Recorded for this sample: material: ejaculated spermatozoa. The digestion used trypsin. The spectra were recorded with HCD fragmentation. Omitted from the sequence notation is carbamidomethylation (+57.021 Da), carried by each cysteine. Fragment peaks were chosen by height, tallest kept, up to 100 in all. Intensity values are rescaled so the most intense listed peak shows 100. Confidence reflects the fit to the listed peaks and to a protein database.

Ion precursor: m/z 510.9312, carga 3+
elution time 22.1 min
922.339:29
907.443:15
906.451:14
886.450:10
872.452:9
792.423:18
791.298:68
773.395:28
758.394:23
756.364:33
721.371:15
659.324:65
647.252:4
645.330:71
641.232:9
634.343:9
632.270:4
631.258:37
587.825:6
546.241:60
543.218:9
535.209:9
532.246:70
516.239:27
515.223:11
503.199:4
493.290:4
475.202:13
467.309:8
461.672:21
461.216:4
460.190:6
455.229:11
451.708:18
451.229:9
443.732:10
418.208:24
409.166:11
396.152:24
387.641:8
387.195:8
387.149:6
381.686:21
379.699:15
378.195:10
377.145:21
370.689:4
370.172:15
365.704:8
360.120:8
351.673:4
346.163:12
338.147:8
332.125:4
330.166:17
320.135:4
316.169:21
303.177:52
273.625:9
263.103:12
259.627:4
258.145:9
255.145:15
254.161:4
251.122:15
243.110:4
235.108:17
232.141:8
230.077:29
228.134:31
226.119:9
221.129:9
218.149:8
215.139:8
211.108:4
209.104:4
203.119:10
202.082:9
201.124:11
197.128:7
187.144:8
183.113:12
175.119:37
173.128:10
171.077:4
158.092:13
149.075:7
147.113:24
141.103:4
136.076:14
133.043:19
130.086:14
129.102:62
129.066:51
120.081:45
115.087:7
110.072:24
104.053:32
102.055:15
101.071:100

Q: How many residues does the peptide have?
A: A total of 14 residues.

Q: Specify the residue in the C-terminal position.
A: R (arginine).

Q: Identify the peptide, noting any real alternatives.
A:
* AHHEAIVQLNDAGR (99%)

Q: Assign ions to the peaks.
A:
101.07: imm Q
102.06: imm E
110.07: imm H
158.09: y_1-NH3
175.12: y_1
209.10: b_2
232.14: y_2
273.63: b_5^2
303.18: y_3
320.14: int. HEA-H2O
330.17: b_6^2
338.15: int. HEA
346.16: b_3
370.69: b_7-H2O^2
378.20: y_7-H2O^2
379.70: b_7^2
387.20: y_7^2
418.21: y_4
443.73: b_8^2
451.23: int. HEAI
475.20: b_4
515.22: y_5-NH3
532.25: y_5
546.24: b_5
645.33: y_6
659.32: b_6
721.37: y_13-H2O^2
756.36: y_7-NH3
758.39: b_7
773.40: y_7
872.45: y_8
886.45: b_8

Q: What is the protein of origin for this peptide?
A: Basal body-orientation factor 1 (BBOF1, Q8ND07), residues 210 to 223.

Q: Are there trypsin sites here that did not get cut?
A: No site was missed.

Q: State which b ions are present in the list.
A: b2, b3, b4, b5, b6, b7 and b8.